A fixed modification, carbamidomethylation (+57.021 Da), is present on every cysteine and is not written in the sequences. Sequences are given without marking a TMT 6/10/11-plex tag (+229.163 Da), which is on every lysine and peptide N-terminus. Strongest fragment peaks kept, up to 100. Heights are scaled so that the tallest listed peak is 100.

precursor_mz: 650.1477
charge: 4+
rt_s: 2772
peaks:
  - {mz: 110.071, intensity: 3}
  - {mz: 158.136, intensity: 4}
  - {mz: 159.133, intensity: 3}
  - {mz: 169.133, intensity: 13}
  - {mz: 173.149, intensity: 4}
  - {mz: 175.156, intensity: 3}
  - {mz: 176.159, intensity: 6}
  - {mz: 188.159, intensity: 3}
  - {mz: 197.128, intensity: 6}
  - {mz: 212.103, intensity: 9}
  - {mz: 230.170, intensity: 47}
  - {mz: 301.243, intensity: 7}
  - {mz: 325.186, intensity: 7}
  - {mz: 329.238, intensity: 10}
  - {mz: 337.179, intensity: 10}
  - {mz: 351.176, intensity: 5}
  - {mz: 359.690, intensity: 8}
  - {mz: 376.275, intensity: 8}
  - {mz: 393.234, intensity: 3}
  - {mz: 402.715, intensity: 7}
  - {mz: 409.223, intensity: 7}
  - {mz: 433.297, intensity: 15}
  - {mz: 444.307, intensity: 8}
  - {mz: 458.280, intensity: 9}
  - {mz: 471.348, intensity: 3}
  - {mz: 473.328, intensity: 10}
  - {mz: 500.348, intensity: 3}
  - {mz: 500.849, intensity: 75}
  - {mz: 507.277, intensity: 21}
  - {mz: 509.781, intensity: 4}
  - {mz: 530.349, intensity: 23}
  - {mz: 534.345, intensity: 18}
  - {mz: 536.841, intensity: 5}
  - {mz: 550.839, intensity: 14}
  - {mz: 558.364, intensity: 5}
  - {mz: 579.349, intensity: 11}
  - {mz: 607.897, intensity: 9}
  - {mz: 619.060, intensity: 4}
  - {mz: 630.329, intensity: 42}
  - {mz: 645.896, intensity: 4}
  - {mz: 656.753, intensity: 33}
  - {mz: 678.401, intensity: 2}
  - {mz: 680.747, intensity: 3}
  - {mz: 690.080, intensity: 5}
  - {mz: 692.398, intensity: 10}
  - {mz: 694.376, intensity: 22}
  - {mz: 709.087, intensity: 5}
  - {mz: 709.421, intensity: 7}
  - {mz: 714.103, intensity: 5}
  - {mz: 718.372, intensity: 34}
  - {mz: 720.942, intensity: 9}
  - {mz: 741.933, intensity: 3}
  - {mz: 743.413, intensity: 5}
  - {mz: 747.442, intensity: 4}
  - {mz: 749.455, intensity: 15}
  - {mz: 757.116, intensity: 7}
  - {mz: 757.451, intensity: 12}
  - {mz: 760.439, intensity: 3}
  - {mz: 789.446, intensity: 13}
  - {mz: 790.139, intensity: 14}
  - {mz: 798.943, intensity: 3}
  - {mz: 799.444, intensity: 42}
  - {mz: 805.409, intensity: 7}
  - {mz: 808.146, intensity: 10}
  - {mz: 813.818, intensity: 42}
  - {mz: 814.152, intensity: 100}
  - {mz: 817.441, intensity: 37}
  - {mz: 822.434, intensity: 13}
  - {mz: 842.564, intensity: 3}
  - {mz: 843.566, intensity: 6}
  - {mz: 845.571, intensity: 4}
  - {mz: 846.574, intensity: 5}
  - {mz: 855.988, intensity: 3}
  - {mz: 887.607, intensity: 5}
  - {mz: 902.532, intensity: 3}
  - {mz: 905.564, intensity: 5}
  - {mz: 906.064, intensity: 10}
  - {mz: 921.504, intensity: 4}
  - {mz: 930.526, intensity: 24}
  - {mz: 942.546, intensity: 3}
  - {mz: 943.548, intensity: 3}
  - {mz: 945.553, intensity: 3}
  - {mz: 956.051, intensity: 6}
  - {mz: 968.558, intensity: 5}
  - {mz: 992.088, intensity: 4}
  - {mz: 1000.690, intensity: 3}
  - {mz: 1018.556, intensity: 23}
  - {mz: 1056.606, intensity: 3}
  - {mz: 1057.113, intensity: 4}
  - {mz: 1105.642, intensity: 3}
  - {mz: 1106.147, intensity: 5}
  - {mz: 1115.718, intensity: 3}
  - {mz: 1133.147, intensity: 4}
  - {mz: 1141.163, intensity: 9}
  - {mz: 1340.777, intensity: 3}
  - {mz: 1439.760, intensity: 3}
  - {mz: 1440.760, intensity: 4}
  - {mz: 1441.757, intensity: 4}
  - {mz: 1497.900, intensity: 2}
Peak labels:
376.275  y1 +K
473.328  y2 +P
530.349  y3 +G
887.607  y4 +K
444.307  y4(2+)
1000.690  y5 +I
500.849  y5(2+)
1115.718  y6 +D
558.364  y6(2+)
607.897  y7(2+) +V
720.942  y9(2+) +PE
1497.900  y10 +G
749.455  y10(2+)
619.060  y11(3+) +K
656.753  y12(3+) +I
714.103  y14(3+) +GD
757.116  y15(3+) +E
329.238  b1 +V
458.280  b2 +E
630.329  b4 +GD
743.413  b5 +I
550.839  b6(2+) +K
579.349  b7(2+) +G
692.398  b9(2+) +PE
741.933  b10(2+) +V
799.444  b11(2+) +D
855.988  b12(2+) +I
690.080  b13(3+) +K
709.087  b14(3+) +G
301.243  a1
645.896  prec-NH3(4+)
230.170  tag ion
709.421  b14(3+) isotope
757.451  y15(3+) isotope
Assignment: VEGDIKGPEVDIKGPK 0.50; VEGDLKGPEVDIKGPK 0.50
I/L variants: identical fragment masses.
Looks chimeric with: YNPNVLPVQCTGK (3+), giving y2 433.297, b2 507.277, y3 534.345, y4 694.376, b4 718.372, b5 817.441, y5 822.434, y6 921.504, b6 930.526, y7 1018.556

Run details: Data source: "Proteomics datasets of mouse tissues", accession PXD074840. The biological material was derived from Mus musculus. The sample: strain: C57BL/6N; sex: male and female mixed in TMT set. Digestion enzyme: trypsin. For these measurements the instrument was Orbitrap Exploris 240 and fragmentation was done by HCD.